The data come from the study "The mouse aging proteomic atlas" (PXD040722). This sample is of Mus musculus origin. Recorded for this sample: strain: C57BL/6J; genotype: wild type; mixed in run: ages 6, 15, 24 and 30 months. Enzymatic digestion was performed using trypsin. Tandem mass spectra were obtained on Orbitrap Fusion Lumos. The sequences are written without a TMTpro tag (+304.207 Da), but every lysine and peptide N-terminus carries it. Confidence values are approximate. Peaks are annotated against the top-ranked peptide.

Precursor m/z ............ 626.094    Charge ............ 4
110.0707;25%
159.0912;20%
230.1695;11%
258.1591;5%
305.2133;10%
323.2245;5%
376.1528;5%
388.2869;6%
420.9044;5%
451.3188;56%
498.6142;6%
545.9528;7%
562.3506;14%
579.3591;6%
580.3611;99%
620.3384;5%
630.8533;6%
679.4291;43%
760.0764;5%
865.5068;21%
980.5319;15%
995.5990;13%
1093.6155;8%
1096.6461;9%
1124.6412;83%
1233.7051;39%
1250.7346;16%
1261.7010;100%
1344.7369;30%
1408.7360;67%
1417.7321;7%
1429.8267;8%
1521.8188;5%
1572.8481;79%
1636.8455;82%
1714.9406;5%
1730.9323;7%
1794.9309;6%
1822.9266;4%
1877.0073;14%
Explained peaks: 110.0707 H immonium; 159.0912 W immonium; 305.2133 tag ion; 376.1528 internal-M(+15.99)ID; 451.3188 y1; 562.3506 y2-H2O; 580.3611 y2; 679.4291 y3; 865.5068 y4; 980.5319 y5; 995.5990 b3; 1093.6155 y6; 1096.6461 a4; 1124.6412 b4; 1233.7051 a5; 1261.7010 b5; 1344.7369 b6-CH4SO; 1408.7360 b6; 1521.8188 b7; 1572.8481 b8-CH4SO; 1636.8455 b8; 1794.9309 a9; 1822.9266 b9
Ranking:
* KEEEHM(+15.99)IDWVEK [99%]
Molecular formula: C93[13C]21H180N20[15N]6O33S; Bonds covered: 9 of 11; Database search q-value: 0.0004; Protein: ATP synthase peripheral stalk subunit b, mitochondrial (Atp5pb, Q9CQQ7); Protein's organism: Mus musculus; Measured neutral mass: 2500.347 Da